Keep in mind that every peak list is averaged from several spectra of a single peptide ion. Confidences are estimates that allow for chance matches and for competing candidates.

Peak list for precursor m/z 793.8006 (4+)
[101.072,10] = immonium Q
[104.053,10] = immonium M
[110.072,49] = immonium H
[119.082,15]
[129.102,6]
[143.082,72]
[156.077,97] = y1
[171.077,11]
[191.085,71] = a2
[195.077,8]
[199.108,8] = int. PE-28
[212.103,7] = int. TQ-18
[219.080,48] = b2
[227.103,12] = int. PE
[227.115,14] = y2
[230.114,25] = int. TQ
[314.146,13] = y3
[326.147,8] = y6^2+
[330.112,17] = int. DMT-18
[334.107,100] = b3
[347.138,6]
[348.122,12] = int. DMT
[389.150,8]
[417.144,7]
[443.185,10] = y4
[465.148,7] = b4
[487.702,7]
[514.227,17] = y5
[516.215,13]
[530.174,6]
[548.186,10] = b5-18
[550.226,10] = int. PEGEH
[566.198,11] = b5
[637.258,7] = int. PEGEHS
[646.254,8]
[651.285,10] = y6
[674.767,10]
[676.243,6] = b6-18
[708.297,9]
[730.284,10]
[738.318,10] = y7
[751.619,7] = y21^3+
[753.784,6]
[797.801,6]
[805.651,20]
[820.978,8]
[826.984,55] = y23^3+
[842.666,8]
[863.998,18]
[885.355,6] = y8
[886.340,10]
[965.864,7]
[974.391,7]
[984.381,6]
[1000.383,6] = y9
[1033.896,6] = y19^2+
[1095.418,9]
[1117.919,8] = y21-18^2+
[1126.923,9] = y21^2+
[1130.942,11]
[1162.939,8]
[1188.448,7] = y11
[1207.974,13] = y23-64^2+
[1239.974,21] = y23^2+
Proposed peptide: SMDMTQPEGEHSAHEGMEGMDM(ox)SHAESAH [very likely]; alternatively SMDMTQPEGEHSAHEGMEGM(ox)DMSHAESAH [long shot]
Mods: oxidation on M22 | Intensity explained: 70% | Organism: Escherichia coli | Order taken from the database: S1-M2, P7-E8, G9-E10, H11-E18, G19-M20

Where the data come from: Species of origin: Escherichia coli. Precursor fragmentation: HCD.